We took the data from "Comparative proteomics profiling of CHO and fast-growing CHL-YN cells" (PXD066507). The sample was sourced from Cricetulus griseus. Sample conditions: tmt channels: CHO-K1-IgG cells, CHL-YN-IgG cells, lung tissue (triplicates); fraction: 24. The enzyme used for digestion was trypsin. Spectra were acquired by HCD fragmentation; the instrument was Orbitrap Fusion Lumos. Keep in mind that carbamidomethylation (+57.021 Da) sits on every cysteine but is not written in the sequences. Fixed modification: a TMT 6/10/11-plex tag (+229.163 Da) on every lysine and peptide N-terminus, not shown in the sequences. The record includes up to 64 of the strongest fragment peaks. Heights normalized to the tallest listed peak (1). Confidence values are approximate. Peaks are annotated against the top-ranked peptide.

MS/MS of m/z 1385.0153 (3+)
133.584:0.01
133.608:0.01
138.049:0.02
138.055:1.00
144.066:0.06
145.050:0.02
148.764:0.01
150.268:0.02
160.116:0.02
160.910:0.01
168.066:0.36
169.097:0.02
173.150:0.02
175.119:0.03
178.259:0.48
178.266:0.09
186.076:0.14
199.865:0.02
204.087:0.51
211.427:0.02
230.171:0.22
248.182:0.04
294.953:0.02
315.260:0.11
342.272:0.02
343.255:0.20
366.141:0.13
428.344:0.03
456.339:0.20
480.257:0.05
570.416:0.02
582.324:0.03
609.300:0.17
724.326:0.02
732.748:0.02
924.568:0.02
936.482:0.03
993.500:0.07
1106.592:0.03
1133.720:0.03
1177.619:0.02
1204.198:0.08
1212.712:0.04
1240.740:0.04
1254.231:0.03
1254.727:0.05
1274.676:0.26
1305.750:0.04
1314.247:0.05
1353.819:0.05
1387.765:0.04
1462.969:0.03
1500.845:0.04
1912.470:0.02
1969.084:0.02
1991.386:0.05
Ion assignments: 175.119 y1, 480.257 y4, 609.300 y5, 724.326 y6, 936.482 y8, 993.500 y9, 1106.592 y10, 1177.619 y11, 1274.676 y12, 1387.765 y13, 1500.845 y14, 1969.084 y19, 343.255 b1, 456.339 b2, 924.568 b7, 1133.720 b9-NH3, 315.260 a1, 428.344 a2, 138.055 oxonium HexNAc fragment, 144.066 oxonium HexNAc fragment, 168.066 oxonium HexNAc-2H2O, 186.076 oxonium HexNAc-H2O, 204.087 oxonium HexNAc, 366.141 oxonium HexHexNAc, 1212.712 Y0++, 1314.247 Y1++, 169.097 internal PA, 582.324 internal PNGSLL, 230.171 cleaved tag
Plausible peptides:
1. ILPNGSLLLPAIGIVDEGTFR plus an N-glycan near 1728 Da; its composition is open, taking the precursor as the M+1 isotope peak, 0.90